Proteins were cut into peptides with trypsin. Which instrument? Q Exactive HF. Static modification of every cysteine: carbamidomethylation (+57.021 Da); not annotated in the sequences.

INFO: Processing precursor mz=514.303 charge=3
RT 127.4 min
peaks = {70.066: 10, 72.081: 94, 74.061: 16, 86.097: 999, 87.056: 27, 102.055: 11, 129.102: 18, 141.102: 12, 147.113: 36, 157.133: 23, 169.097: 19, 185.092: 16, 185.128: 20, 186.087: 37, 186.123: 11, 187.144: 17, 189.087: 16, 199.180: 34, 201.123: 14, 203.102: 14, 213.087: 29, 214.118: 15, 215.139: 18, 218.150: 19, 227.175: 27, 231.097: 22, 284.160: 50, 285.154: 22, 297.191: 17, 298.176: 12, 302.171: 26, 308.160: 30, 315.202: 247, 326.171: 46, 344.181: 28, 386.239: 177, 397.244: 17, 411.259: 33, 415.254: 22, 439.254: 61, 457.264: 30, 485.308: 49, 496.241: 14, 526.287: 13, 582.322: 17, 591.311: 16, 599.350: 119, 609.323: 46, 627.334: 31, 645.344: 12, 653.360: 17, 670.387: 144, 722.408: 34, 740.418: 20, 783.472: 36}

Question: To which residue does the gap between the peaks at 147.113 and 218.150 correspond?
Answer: Difference 71.037, in line with alanine (A) (residue mass 71.037).

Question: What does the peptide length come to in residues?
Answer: Number of residues: 15.

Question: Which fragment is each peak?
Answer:
y1 +K: 147.11
y1^2: 74.06
y2 +A: 218.15
y3 +P: 315.20
y4 +A: 386.24
y5 +V: 485.31
y6 +N: 599.35
y7 +A: 670.39
y8 +L: 783.47
b2 +ET: 231.10
b3 +I: 344.18
b4 +I: 457.26
b6 +ST: 645.34
y1-18: 129.10
y2-17: 201.12
y3-18: 297.19
y3-17: 298.18
y6-17: 582.32
y7-17: 653.36
b2-18: 213.09
b3-18: 326.17
b4-18: 439.25
b5-18: 526.29
b6-18: 627.33
b7-18: 740.42
a1: 102.06
a2: 203.10
internal-AP-28: 141.10
internal-LA-28: 157.13
internal-AP: 169.10
internal-LA: 185.13
internal-AN: 186.09
internal-NV-28: 186.12
internal-TI-28: 187.14
internal-ST: 189.09
internal-II-28: 199.18
internal-NV: 214.12
internal-TI: 215.14
internal-II: 227.18
internal-IST-18: 284.16
internal-ANV: 285.15
internal-IST: 302.17
internal-TIIS: 415.25
imm. P: 70.07
imm. V: 72.08
imm. L/I: 86.10
imm. N: 87.06

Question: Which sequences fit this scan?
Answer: ETIISTLLANVAPAK (prob. 99%)

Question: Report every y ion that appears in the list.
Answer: y1, y2, y3, y4, y5, y6, y7 and y8.

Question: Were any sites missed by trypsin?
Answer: None present.